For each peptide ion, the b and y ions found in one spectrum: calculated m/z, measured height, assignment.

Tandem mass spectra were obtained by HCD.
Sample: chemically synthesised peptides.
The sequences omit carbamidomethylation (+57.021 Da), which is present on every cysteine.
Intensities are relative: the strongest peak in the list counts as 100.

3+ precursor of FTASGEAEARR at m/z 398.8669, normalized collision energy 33
473.739 100% y9++
524.263 54% y10++
438.220 49% y8++
175.119 47% y1
301.672 21% y5++
394.704 19% y7++
602.337 8% y5
788.401 7% y7
249.123 7% b2
402.257 7% y3
201.632 6% y3++
875.433 6% y8
366.193 4% y6++
531.300 3% y4

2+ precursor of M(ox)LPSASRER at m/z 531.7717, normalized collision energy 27
401.712 100% y7++
175.119 63% y1
802.417 55% y7
888.424 40% b8
261.127 24% b2
458.254 21% y8++

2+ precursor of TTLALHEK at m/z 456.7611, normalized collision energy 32
710.420 100% y6
597.336 70% y5
203.103 53% b2
147.113 42% y1
526.298 40% y4
413.214 39% y3
811.467 16% y7
276.155 10% y2

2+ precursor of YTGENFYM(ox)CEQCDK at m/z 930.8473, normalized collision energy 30
1149.401 100% y8
986.338 71% y7
839.302 68% y6
422.170 48% y3
265.118 48% b2
1410.512 43% y10
1296.469 36% y9
679.272 29% y5
1596.576 28% y12
550.229 25% y4
712.294 16% b6
262.140 15% y2
798.792 13% y12++
451.182 11% b4
147.113 9% y1

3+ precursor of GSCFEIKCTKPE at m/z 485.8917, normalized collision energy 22
656.307 100% y10++
576.292 62% y9++
145.061 14% b2
502.758 10% y8++
245.113 9% y2
381.694 8% y6++
634.286 6% y5
305.091 4% b3
581.202 2% b5
694.286 2% b6
317.647 1% y5++
762.381 1% y6
699.823 1% y11++
452.160 1% b4
148.060 1% y1
373.208 1% y3
875.466 1% y7
1004.508 1% y8
411.694 1% b7++
654.807 1% b11++

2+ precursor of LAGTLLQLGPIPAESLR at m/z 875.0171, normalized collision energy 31
939.526 100% y9
1052.610 55% y10
882.504 40% y8
672.367 30% y6
1180.668 28% y11
175.119 19% y1
1293.753 18% y12
456.282 17% b5
242.150 14% b3
343.198 12% b4
697.424 11% b7
185.128 8% b2
375.235 7% y3

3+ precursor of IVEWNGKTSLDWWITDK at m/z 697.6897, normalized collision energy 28
939.955 100% y15++
213.160 43% b2
989.489 35% y16++
875.433 30% y14++
363.187 19% y3
662.351 16% y5
782.394 15% y13++
963.457 15% y7
1264.621 13% y10
848.430 13% y6
476.271 13% y4
147.113 11% y1
342.202 10% b3
725.372 7% y12++
1163.573 6% y9
1243.632 3% b11
262.140 3% y2
808.399 2% b13++
1076.541 2% y8
1449.737 2% y12
528.282 2% b4

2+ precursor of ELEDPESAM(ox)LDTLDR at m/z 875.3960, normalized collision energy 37
504.278 100% y4
175.119 78% y1
1037.493 47% y9
732.389 46% y6
619.305 44% y5
1263.589 42% y11
243.134 41% b2
632.298 28% y11++
879.424 26% y7
950.461 21% y8
1166.536 17% y10
290.146 17% y2
403.230 15% y3
1378.615 6% y12
440.216 6% y7++
1507.658 5% y13
372.177 4% b3